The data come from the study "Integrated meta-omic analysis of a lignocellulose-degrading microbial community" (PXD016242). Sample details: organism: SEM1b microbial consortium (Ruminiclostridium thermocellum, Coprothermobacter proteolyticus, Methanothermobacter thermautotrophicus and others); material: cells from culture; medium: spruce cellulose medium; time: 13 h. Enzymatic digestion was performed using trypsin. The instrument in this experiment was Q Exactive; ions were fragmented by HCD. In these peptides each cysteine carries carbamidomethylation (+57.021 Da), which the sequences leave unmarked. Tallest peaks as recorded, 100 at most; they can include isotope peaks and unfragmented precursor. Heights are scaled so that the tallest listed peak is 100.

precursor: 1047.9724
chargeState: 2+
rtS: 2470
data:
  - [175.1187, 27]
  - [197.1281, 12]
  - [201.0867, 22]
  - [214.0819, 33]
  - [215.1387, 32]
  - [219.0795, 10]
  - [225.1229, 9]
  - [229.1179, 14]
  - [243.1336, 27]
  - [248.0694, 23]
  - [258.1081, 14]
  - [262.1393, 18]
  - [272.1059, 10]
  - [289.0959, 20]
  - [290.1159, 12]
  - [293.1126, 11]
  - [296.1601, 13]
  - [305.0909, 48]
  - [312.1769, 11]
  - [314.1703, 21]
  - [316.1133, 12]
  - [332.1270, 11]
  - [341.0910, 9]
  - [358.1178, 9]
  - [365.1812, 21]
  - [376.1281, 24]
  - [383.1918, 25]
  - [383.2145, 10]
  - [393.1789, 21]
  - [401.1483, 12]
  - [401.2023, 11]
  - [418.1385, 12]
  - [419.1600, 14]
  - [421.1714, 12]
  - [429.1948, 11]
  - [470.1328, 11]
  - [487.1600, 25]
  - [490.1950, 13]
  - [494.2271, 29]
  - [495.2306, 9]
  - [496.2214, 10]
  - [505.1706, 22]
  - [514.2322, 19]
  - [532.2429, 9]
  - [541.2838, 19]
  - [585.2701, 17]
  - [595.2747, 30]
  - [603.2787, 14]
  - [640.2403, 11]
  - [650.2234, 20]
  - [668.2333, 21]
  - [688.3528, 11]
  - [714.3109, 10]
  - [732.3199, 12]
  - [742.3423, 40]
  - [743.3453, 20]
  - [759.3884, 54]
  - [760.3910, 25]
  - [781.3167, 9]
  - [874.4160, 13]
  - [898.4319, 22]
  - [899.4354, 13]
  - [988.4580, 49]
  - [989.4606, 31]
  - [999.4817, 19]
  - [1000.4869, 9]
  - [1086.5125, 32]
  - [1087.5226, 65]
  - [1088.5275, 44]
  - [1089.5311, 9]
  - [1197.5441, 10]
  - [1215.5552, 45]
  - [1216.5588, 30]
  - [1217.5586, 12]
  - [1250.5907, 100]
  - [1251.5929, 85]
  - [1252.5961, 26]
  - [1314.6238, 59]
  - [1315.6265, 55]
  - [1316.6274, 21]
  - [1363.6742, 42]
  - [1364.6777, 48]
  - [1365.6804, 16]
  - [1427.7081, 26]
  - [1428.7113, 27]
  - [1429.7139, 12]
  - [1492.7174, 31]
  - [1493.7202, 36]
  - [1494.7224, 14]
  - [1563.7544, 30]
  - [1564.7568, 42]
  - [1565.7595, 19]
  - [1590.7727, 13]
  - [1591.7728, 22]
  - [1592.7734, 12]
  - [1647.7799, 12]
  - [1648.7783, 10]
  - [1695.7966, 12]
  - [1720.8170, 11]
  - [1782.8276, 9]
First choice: SCGAEYIVESTGVFTTMDK
Probability: 99%
Other contenders: none in contention
Chemical formula: C89H139N21O33S2
Bonds covered: 15 of 18
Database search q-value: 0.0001
Residues whose order the peaks leave open: S1-C2, G12-V13, D18-K19
Peak annotations: 262.1393 y2, 393.1789 y3, 494.2271 y4, 595.2747 y5, 742.3423 y6, 898.4319 y8, 999.4817 y9, 1086.5125 y10, 1215.5552 y11, 1314.6238 y12, 1427.7081 y13, 1590.7727 y14, 248.0694 b2, 305.0909 b3, 376.1281 b4, 505.1706 b5, 668.2333 b6, 781.3167 b7, 1197.5441 y11-H2O, 358.1178 b4-H2O, 487.1600 b5-H2O, 650.2234 b6-H2O, 640.2403 a6, 258.1081 internal GAE, 289.0959 internal CGA, 418.1385 internal CGAE, 421.1714 internal GAEY, 495.2306 y4 iso1, 743.3453 y6 iso1, 899.4354 y8 iso1, 1000.4869 y9 iso1, 1216.5588 y11 iso1, 1217.5586 y11 iso2, 1315.6265 y12 iso1, 1316.6274 y12 iso2, 1428.7113 y13 iso1, 1429.7139 y13 iso2, 1591.7728 y14 iso1, 1592.7734 y14 iso2
Likely also present: ELASMAEIYVNDAFGTAHR [z=2] - 175.1187 y1, 243.1336 b2, 312.1769 y2, 314.1703 b3, 383.2145 y3, 401.2023 b4, 532.2429 b5, 541.2838 y5, 603.2787 b6, 688.3528 y6, 732.3199 b7, 759.3884 y7, 874.4160 y8, 988.4580 y9, 1087.5226 y10, 1250.5907 y11, 1363.6742 y12, 1492.7174 y13, 1563.7544 y14